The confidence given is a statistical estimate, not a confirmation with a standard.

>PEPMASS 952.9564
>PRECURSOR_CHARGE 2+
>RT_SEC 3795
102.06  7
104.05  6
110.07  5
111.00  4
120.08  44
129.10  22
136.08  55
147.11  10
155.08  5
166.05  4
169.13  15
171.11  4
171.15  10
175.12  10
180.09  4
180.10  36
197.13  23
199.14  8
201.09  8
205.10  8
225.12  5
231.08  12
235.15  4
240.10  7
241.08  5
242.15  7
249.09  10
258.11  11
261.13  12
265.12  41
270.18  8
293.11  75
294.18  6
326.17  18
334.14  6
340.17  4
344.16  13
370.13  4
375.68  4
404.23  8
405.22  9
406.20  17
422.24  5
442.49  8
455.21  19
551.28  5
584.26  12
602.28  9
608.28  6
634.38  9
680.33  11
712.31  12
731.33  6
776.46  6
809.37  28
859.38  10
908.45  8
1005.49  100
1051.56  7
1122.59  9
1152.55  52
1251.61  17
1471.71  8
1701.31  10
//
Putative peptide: YELM(ox)TVFPVEEEQFK - 99%
Mods: oxidation on M4; Formula: C88H129N17O28S; Precursor mass error: +3.6 ppm; Protein match: Small ribosomal subunit protein bS6 (rpsF, A0A0B7GR23); Location: 4-18; Neutral mass: 1903.898 Da; Stretches of unproven order: Y1-E2, M4-T5
Ions assigned:
102.06,immonium E
104.05,immonium M
120.08,immonium F
129.10,y1-H2O
136.08,immonium Y
147.11,y1
169.13,internal PV-CO
197.13,internal PV
231.08,internal M(ox)T-H2O
240.10,internal EQ-H2O
249.09,internal M(ox)T
258.11,internal EQ
261.13,internal LM(ox)
265.12,a2
293.11,b2
294.18,y2
326.17,internal PVE
404.23,y3-H2O
405.22,y3-NH3
406.20,b3
422.24,y3
455.21,internal PVEE
551.28,y4
584.26,internal PVEEE
680.33,y5
712.31,internal PVEEEQ
809.37,y6
908.45,y7
1005.49,y8
1152.55,y9
1251.61,y10

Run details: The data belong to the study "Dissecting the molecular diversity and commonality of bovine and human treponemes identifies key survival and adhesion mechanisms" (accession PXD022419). The sample: material: cell pellet. Digestion protease: trypsin. Measured on Q Exactive.